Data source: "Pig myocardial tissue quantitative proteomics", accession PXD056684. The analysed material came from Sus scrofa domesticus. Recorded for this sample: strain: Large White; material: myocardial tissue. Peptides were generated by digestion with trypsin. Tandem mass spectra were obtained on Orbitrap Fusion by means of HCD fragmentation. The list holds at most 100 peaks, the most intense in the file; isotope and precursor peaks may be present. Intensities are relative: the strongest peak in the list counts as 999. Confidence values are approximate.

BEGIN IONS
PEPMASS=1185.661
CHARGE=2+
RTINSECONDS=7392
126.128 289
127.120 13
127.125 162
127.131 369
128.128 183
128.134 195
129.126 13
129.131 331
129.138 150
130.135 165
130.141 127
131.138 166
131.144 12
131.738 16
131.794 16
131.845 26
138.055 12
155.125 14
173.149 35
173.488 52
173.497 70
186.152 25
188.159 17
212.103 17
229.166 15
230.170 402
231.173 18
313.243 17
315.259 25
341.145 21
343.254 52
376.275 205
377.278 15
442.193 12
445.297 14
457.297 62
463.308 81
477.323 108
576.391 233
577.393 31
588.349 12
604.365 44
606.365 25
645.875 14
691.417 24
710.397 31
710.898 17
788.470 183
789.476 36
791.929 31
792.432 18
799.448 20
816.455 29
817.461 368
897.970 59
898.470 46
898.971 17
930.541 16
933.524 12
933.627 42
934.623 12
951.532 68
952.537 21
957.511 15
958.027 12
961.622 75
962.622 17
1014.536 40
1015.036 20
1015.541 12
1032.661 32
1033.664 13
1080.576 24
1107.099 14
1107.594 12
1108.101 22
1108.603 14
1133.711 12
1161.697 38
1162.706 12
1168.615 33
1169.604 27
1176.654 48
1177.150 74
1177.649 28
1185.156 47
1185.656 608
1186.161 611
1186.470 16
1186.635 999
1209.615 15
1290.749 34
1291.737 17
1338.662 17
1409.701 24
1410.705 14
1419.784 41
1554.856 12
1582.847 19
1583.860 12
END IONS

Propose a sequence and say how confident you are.
#1 [+229.1629]-LNFK[+229.1629]AEEEYPDLSK[+229.1629] | confident, 99%

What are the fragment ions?
tag reporter: 126.128
tag reporter: 127.120
tag reporter: 127.125
tag reporter: 127.131
tag reporter: 128.128
tag reporter: 128.134
tag reporter: 129.126
tag reporter: 129.131
tag reporter: 129.138
tag reporter: 130.135
tag reporter: 130.141
tag reporter: 131.138
tag reporter: 131.144
whole tag: 230.170
whole tag iso1: 231.173
a1: 315.259
b1: 343.254
y1: 376.275
y1 iso1: 377.278
y2-H2O: 445.297
b2: 457.297
y2: 463.308
y3: 576.391
y3 iso1: 577.393
b3: 604.365
b7(2+): 645.875
y4: 691.417
b8(2+): 710.397
b8(2+) iso1: 710.898
y5: 788.470
y5 iso1: 789.476
b9(2+): 791.929
b9(2+) iso1: 792.432
b11(2+): 897.970
b11(2+) iso1: 898.470
b11(2+) iso2: 898.971
y6-H2O: 933.524
a4: 933.627
a4 iso1: 934.623
y6: 951.532
y6 iso1: 952.537
y12(2+): 957.511
b4: 961.622
b4 iso1: 962.622
y13(2+): 1014.536
y13(2+) iso1: 1015.036
y13(2+) iso2: 1015.541
b5: 1032.661
b5 iso1: 1033.664
y7: 1080.576
a6: 1133.711
b6: 1161.697
b6 iso1: 1162.706
precursor-H2O(2+): 1176.654
precursor-H2O(2+) iso1: 1177.150
precursor-H2O(2+) iso2: 1177.649
precursor(2+): 1185.656
precursor(2+) iso1: 1186.161
y8: 1209.615
b7: 1290.749
y9: 1338.662
y10: 1409.701
y10 iso1: 1410.705
b8: 1419.784
a9: 1554.856
b9: 1582.847
b9 iso1: 1583.860

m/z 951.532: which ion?
The signal at m/z 951.532 corresponds to y6, namely the last 6 residues (YPDLSK), charge 1+.

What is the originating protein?
Creatine kinase M-type (CKM, Q5XLD3), residues 12 to 25.